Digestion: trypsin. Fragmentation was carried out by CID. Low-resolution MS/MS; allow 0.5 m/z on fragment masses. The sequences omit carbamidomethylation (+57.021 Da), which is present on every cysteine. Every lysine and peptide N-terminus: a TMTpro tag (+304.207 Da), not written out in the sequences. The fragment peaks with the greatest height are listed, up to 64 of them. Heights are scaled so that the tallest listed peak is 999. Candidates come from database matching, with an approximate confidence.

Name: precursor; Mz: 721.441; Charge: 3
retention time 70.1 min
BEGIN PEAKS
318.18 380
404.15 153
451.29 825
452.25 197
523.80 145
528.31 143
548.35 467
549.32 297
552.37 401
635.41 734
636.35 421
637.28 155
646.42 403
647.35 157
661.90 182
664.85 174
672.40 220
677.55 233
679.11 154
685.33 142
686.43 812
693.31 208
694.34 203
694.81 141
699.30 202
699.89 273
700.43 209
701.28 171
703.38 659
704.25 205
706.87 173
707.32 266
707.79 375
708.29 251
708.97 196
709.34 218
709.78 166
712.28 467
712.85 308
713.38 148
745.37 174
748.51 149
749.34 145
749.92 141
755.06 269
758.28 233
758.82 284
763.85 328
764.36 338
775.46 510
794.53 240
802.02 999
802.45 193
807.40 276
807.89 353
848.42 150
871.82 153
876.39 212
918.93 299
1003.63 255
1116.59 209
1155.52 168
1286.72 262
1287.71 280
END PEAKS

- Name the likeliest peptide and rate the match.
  {"DLLGASGLM[Oxidation]LLLPPK": "95%"}

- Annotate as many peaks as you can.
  {"y1+": 451.29, "y1+ isotope": 452.25, "y2+": 548.35, "b3+ or b10++": 646.42, "b4+": 703.38, "b4+ isotope": 704.25, "b13++": 807.89}